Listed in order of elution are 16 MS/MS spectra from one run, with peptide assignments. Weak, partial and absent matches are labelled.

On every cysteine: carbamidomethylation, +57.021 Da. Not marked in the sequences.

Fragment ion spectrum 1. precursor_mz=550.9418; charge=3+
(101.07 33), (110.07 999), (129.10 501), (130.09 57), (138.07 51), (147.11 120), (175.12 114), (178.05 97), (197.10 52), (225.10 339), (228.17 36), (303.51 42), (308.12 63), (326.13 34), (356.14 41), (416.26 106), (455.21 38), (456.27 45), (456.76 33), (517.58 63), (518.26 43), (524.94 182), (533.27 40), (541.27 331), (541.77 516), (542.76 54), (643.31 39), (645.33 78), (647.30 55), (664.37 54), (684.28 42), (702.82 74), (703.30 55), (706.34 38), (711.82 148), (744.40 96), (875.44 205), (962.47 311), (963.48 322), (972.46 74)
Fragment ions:
147.11 → y1+
706.34 → y6+
647.30 → y12++
711.82 → y13++
517.58 → y14+++
228.17 → b2+
702.82 → b13++
129.10 → y1-H2O+
130.09 → y1-NH3+
First choice: VKEGGDETKDVDMVK via the M+1 peak (confidence 0.90)
Protein match: Dps family protein (KB449_35375, A0ABT6TTU6); Measured neutral mass: 1649.804 Da (M+1 peak)

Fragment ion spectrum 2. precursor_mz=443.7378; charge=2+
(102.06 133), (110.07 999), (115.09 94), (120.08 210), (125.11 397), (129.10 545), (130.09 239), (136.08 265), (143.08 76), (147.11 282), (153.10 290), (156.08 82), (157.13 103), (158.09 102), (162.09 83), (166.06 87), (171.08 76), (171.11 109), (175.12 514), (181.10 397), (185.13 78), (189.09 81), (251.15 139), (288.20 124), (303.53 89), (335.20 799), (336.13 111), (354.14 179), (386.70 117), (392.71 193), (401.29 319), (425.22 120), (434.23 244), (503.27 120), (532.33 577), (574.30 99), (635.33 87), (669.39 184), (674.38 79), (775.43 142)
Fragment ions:
175.12 → y1+
288.20 → y2+
401.29 → y3+
532.33 → y4+
354.14 → b3+
158.09 → y1-NH3+
336.13 → b3-H2O+
434.23 → prec-H2O++
102.06 → immonium E
110.07 → immonium H
First choice: HSEMLLR via the M+1 peak (confidence 0.90)
Protein match: Replicative DNA helicase loader DnaB (DFP98_11595, A0A3D9JNC1); Measured neutral mass: 885.461 Da (M+1 peak)

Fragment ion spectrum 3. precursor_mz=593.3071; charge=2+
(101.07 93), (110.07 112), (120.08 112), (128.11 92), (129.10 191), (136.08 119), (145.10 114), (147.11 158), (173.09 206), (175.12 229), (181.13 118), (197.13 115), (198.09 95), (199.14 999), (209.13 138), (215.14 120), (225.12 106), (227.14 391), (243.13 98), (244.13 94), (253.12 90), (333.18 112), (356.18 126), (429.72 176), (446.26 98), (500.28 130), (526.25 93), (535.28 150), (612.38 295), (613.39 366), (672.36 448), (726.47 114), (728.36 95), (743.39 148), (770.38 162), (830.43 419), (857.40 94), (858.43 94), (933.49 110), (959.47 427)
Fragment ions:
147.11 → y1+
333.18 → y3+
446.26 → y4+
672.36 → y6+
743.39 → y7+
830.43 → y8+
959.47 → y9+
227.14 → b2+
356.18 → b3+
129.10 → y1-H2O+
244.13 → y2-H2O+
209.13 → b2-H2O+
199.14 → a2+
215.14 → internal LE-CO
225.12 → internal LE-H2O
243.13 → internal LE
526.25 → internal PELAD
First choice: [+42.0106]-ALESAPELADK (confidence 0.80)
Measured neutral mass: 1184.600 Da

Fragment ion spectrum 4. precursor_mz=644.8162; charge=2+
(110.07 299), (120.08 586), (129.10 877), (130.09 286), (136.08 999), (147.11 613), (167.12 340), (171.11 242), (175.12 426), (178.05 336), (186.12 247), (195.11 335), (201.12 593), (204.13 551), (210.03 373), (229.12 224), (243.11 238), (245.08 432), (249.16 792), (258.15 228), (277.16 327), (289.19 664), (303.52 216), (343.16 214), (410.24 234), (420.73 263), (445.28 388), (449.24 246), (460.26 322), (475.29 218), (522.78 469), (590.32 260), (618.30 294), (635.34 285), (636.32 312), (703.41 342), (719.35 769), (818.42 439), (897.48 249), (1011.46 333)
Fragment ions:
147.11 → y1+
1011.46 → y9+
277.16 → b2+
590.32 → b5+
129.10 → y1-H2O+
130.09 → y1-NH3+
249.16 → a2+
136.08 → immonium Y
First choice: YLEAIESGDYK via the M+1 peak (confidence 0.55)
Measured neutral mass: 1287.618 Da (M+1 peak)

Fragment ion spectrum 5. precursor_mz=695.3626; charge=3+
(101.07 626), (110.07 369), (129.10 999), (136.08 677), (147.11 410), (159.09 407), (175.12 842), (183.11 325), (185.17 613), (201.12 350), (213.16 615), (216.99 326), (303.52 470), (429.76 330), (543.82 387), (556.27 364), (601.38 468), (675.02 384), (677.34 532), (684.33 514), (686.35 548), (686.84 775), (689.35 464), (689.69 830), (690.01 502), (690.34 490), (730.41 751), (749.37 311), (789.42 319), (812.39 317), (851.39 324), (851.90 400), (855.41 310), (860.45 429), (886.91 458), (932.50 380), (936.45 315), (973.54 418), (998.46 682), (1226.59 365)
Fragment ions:
175.12 → y1+
730.41 → y6+
429.76 → y7++
973.54 → y8+
543.82 → y9++
556.27 → b4+
684.33 → b5+
812.39 → b6+
998.46 → b8+
1226.59 → b10+
689.35 → prec-H2O+++
689.69 → prec-NH3+++
101.07 → immonium Q
First choice: [+42.0106]-REEVQQADLDKEAEILR (confidence 0.75)
Measured neutral mass: 2083.066 Da

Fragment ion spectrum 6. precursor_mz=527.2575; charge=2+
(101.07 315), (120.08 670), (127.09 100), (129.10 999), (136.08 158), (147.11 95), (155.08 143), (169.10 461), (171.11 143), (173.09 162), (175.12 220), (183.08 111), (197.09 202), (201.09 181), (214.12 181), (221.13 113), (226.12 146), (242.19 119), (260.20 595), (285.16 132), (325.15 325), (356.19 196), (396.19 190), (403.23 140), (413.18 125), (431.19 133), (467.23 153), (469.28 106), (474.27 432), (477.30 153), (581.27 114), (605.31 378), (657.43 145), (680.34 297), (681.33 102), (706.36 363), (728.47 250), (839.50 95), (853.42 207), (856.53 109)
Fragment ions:
175.12 → y1+
403.23 → y3+
474.27 → y4+
605.31 → y5+
706.36 → y6+
853.42 → y7+
201.09 → b2+
183.08 → b2-H2O+
431.19 → b4-H2O+
173.09 → a2+
120.08 → immonium F
First choice: Q[+0.9840]AFTMAIDR (confidence 0.99)
Protein match: Peptide ABC transporter substrate-binding protein (KB449_21935, A0ABT6TL90); Measured neutral mass: 1052.500 Da

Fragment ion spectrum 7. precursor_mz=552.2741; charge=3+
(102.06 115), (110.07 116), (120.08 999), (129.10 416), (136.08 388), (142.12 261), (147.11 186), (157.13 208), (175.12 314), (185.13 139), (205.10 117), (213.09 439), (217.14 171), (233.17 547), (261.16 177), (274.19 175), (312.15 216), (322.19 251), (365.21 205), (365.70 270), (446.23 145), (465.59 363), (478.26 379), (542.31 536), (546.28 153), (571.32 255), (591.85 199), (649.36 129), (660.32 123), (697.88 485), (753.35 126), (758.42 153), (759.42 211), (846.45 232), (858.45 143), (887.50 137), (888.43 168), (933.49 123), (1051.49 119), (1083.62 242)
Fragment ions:
175.12 → y1+
546.28 → y4+
888.43 → y7+
1051.49 → y8+
185.13 → b2+
157.13 → a2+
110.07 → immonium H
120.08 → immonium F
136.08 → immonium Y
First choice: LANTGFYN[+0.9840]NLSFHR (confidence 0.35); or LANTGFYNN[+0.9840]LSFHR (confidence 0.35)
Measured neutral mass: 1653.800 Da

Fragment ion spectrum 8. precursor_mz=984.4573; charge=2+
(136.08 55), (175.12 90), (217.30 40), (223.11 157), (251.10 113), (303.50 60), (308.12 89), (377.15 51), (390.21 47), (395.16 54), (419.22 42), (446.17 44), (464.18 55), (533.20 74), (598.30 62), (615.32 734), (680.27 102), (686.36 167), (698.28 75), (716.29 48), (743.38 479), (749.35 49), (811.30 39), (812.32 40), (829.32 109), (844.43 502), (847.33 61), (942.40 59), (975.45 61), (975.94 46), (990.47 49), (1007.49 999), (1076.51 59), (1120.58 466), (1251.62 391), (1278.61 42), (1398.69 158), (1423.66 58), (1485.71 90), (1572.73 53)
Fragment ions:
175.12 → y1+
390.21 → y3+
615.32 → y5+
686.36 → y6+
743.38 → y7+
844.43 → y8+
1007.49 → y9+
1120.58 → y10+
1251.62 → y11+
1398.69 → y12+
1485.71 → y13+
251.10 → b2+
308.12 → b3+
395.16 → b4+
716.29 → b7+
847.33 → b8+
598.30 → y5-NH3+
990.47 → y9-NH3+
377.15 → b4-H2O+
464.18 → b5-H2O+
698.28 → b7-H2O+
829.32 → b8-H2O+
942.40 → b9-H2O+
223.11 → a2+
136.08 → immonium Y
First choice: SYGSSSFMIYTGAPQNTR via the M+1 peak (confidence 0.99)
Protein match: Probable endonuclease 4 (nfo, A0ABT6TKI4); Measured neutral mass: 1966.900 Da (M+1 peak)

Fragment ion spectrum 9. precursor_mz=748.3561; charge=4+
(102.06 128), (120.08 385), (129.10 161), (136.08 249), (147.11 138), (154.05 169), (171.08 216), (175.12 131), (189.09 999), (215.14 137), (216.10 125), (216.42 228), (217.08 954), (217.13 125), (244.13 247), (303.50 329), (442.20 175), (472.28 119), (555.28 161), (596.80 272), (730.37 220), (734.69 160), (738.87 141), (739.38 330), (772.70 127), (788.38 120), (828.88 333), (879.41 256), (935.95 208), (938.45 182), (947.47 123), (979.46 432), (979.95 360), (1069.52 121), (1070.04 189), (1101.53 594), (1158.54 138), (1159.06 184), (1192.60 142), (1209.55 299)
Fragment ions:
147.11 → y1+
828.88 → y14++
879.41 → y15++
935.95 → y16++
979.46 → y17++
1101.53 → y19++
734.69 → y19+++
1158.54 → y20++
772.70 → y20+++
217.08 → b2+
788.38 → b8+
129.10 → y1-H2O+
1069.52 → y19-CH4SO++
442.20 → b5-H2O+
555.28 → b6-H2O+
189.09 → a2+
215.14 → internal IT
216.10 → internal TN
244.13 → internal SGV
102.06 → immonium E
120.08 → immonium F
136.08 → immonium Y
First choice: SESGVITNPFSLTPDHHVYDAEELM[+15.9949]GK via the M+1 peak (confidence 0.80)
Measured neutral mass: 2989.395 Da (M+1 peak)

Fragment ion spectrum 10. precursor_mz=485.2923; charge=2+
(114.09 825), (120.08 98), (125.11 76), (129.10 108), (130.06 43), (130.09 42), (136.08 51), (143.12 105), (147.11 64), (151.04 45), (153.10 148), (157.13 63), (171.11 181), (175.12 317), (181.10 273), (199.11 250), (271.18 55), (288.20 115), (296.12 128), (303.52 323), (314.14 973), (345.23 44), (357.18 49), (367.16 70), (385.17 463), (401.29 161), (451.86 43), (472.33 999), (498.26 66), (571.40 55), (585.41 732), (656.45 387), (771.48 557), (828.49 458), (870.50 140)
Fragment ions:
175.12 → y1+
288.20 → y2+
401.29 → y3+
472.33 → y4+
585.41 → y5+
656.45 → y6+
771.48 → y7+
828.49 → y8+
199.11 → b2+
314.14 → b3+
385.17 → b4+
498.26 → b5+
271.18 → y2-NH3+
181.10 → b2-H2O+
296.12 → b3-H2O+
367.16 → b4-H2O+
114.09 → a1+
171.11 → a2+
357.18 → a4+
First choice: [+42.0106]-VGDAIAILR (confidence 0.90)
Measured neutral mass: 968.570 Da

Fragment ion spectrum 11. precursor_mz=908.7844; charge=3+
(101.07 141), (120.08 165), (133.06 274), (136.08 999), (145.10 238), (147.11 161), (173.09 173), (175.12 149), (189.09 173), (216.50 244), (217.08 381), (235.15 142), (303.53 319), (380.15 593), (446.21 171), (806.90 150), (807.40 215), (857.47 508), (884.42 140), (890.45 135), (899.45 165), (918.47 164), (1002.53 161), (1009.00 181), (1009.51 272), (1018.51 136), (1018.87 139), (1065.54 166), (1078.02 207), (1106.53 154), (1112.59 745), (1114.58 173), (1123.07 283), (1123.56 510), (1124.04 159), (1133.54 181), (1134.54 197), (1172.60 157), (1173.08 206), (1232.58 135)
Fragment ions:
175.12 → y1+
857.47 → y7+
1112.59 → y10+
806.90 → y14++
1009.00 → y17++
1065.54 → y18++
1123.07 → y19++
1172.60 → y20++
217.08 → b2+
380.15 → b3+
918.47 → y16-H2O++
189.09 → a2+
101.07 → immonium Q
120.08 → immonium F
136.08 → immonium Y
807.40 → y14++ M+1
1009.51 → y17++ M+1
First choice: TDYVDLYQIHTFDPGTPLEETLR via the M+1 peak (confidence 0.90)
Protein match: Aldo/keto reductase (KB449_09935, A0ABT6THG7); Measured neutral mass: 2723.331 Da (M+1 peak)

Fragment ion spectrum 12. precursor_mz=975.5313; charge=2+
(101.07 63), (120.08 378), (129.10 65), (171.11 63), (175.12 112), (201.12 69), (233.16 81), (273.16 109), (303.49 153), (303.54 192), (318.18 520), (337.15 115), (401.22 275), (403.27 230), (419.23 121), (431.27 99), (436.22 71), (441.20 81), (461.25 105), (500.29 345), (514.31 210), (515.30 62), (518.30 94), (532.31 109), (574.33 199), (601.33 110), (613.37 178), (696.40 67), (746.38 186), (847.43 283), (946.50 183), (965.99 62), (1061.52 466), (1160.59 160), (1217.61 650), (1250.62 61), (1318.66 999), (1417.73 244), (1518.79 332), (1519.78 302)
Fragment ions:
175.12 → y1+
461.25 → y4+
574.33 → y5+
746.38 → y7+
847.43 → y8+
946.50 → y9+
1061.52 → y10+
1160.59 → y11+
1217.61 → y12+
1318.66 → y13+
1417.73 → y14+
1518.79 → y15+
171.11 → b2+
318.18 → b3+
431.27 → b4+
532.31 → b5+
514.31 → b5-H2O+
613.37 → b6-H2O+
403.27 → a4+
201.12 → internal TV
419.23 → internal GFIT
101.07 → immonium Q
120.08 → immonium F
First choice: IGFITVTGVDVTGDLSQAR via the M+1 peak (confidence 0.99)
Protein match: Ribosome-binding factor A (rbfA, A0ABT6TH49); Measured neutral mass: 1949.048 Da (M+1 peak)

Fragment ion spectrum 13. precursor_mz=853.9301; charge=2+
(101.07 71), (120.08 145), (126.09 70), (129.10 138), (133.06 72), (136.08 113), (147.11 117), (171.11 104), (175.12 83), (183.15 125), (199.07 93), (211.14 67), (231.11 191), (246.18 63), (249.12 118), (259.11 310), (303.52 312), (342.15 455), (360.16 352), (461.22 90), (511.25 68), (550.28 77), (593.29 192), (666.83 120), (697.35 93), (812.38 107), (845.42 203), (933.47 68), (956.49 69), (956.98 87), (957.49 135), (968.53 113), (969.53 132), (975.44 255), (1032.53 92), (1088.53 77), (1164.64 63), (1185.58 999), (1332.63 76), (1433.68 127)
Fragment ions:
147.11 → y1+
246.18 → y2+
933.47 → y8+
1032.53 → y9+
171.11 → b1+
129.10 → y1-H2O+
845.42 → prec-NH3++
101.07 → immonium Q
120.08 → immonium F
First choice: [+42.0106]-KQDNFVEEVMAQVK (confidence 0.30)
Measured neutral mass: 1705.846 Da

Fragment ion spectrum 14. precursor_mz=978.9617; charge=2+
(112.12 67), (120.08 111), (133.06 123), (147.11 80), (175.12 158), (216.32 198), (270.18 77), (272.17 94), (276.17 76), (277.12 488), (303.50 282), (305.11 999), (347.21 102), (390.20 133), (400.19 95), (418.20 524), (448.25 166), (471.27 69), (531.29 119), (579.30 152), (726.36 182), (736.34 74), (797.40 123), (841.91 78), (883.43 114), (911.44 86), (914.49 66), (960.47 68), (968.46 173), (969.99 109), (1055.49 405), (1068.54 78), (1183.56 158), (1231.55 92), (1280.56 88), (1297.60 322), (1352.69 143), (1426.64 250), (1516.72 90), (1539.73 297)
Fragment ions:
175.12 → y1+
276.17 → y2+
347.21 → y3+
448.25 → y4+
579.30 → y5+
726.36 → y6+
797.40 → y7+
911.44 → y8+
968.46 → y9+
1055.49 → y10+
1183.56 → y11+
1297.60 → y12+
1426.64 → y13+
1539.73 → y14+
305.11 → b2+
418.20 → b3+
531.29 → b4+
1231.55 → b11+
1280.56 → y12-NH3+
400.19 → b3-H2O+
277.12 → a2+
390.20 → a3+
120.08 → immonium F
First choice: [+42.0106]-DFILENQSGNAFMTATR (confidence 0.85)
Protein match: Ketol-acid reductoisomerase (NADP(+)) (ilvC, A0ABT6TK08); Measured neutral mass: 1955.909 Da

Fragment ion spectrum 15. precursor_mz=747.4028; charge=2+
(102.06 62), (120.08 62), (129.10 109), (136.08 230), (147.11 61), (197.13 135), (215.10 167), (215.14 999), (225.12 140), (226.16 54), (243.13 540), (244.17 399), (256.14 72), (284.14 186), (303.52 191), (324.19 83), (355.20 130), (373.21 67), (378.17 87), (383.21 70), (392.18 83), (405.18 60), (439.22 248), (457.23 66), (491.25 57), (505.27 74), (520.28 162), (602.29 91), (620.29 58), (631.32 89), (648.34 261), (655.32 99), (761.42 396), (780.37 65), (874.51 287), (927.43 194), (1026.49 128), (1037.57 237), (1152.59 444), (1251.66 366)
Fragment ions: no assignments
First choice: no reliable match
Measured neutral mass: 1492.791 Da

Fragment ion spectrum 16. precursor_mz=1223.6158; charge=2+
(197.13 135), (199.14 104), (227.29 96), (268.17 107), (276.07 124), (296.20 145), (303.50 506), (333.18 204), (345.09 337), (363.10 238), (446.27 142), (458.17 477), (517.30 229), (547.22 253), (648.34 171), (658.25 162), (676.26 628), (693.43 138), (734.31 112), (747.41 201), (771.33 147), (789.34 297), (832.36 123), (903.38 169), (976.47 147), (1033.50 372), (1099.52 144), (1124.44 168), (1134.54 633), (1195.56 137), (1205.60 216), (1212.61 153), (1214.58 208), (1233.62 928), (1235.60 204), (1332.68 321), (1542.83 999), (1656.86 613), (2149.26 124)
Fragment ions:
333.18 → y3+
446.27 → y4+
517.30 → y5+
648.34 → y6+
747.41 → y7+
976.47 → y10+
1033.50 → y11+
1134.54 → y12+
1233.62 → y13+
1332.68 → y14+
1542.83 → y16+
1656.86 → y17+
276.07 → b2+
363.10 → b3+
547.22 → b5+
676.26 → b6+
789.34 → b7+
903.38 → b8+
1212.61 → b11+
345.09 → b3-H2O+
458.17 → b4-H2O+
658.25 → b6-H2O+
771.33 → b7-H2O+
1195.56 → b11-NH3+
1214.58 → prec-NH3++
199.14 → internal VV
First choice: DCSIAEINPLVVTGGGDVMALDAK via the M+1 peak (confidence 0.99)
Protein match: Succinate--CoA ligase [ADP-forming] subunit beta (sucC, A0A3D9KKE4); Measured neutral mass: 2445.217 Da (M+1 peak)

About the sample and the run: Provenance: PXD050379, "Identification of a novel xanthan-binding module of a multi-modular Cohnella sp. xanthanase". The sample derives from Cohnella sp. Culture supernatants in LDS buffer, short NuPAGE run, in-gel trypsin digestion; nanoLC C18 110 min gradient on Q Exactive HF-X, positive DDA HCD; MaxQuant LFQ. Recorded for this sample: strain: 56 VKM B-36720; genome: JAZDQE000000000; material: culture supernatant (secretome); extract: in-gel tryptic digest. Digest: trypsin. The spectra were recorded with HCD fragmentation.